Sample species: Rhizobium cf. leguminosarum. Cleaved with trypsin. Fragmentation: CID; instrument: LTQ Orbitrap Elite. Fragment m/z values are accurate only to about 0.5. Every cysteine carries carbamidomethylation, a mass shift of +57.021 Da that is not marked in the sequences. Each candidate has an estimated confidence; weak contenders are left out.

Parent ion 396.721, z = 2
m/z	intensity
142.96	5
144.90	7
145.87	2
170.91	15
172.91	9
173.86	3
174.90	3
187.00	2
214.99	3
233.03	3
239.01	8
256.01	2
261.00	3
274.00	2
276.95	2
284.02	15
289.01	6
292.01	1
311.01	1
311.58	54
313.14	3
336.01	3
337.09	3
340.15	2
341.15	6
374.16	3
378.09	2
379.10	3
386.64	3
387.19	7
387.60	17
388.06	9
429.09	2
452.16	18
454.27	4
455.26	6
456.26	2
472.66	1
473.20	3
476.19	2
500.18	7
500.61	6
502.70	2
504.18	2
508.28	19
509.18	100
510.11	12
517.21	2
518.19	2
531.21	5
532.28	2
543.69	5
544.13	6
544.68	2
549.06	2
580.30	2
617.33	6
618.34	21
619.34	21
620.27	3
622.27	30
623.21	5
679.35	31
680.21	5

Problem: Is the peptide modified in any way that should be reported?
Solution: Nope.

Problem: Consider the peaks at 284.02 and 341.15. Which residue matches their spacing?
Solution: Here the gap is 57.13, a match for glycine (G) with its residue mass of 57.02.

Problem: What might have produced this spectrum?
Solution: LGIGYNR (prob. 99%)

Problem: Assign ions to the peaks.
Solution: 142.96: a2 | 170.91: b2 | 284.02: b3 | 289.01: y2 | 311.58: y5++ | 341.15: b4 | 387.60: parent-H2O++ | 452.16: y3 | 504.18: b5 | 509.18: y4 | 510.11: y4 isotope | 618.34: b6 | 622.27: y5 | 623.21: y5 isotope | 679.35: y6 | 680.21: y6 isotope

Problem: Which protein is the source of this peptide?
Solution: DNA translocase FtsK (ELI03_20995, A0A4Q8Y3J9, Rhizobium leguminosarum), residues 857 to 863 (other genes whose proteins hold it: 43).